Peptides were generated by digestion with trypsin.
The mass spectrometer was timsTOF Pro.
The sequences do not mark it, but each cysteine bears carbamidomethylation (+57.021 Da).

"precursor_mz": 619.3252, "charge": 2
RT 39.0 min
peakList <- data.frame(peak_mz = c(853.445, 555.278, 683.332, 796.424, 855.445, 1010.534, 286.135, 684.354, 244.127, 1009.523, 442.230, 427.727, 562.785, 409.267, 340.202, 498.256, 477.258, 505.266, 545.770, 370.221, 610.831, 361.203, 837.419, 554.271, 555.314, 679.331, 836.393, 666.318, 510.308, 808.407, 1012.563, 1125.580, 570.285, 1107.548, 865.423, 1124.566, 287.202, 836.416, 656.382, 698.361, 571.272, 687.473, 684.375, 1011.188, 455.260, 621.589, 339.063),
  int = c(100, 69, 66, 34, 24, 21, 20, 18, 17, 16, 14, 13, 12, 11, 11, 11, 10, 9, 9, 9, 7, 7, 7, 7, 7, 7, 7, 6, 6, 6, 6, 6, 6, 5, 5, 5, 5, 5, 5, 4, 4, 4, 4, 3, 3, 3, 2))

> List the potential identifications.
#1 IDGVGIQGHWR	very high, 99%

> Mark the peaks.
{"361.203": "y2 +WR", "498.256": "y3 +H", "555.278": "y4 +G", "683.332": "y5 +Q", "796.424": "y6 +I", "853.445": "y7 +G", "1009.523": "y9 +GV", "505.266": "y9^2+", "1124.566": "y10 +D", "562.785": "y10^2+", "286.135": "b3 +IDG", "442.230": "b5 +VG", "555.314": "b6 +I", "666.318": "y5-NH3", "836.416": "y7-NH3", "1107.548": "y10-NH3", "554.271": "y10-NH3^2+"}

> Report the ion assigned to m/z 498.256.
What appears at m/z 498.256 is y3, namely the last 3 residues (HWR), charge 1+.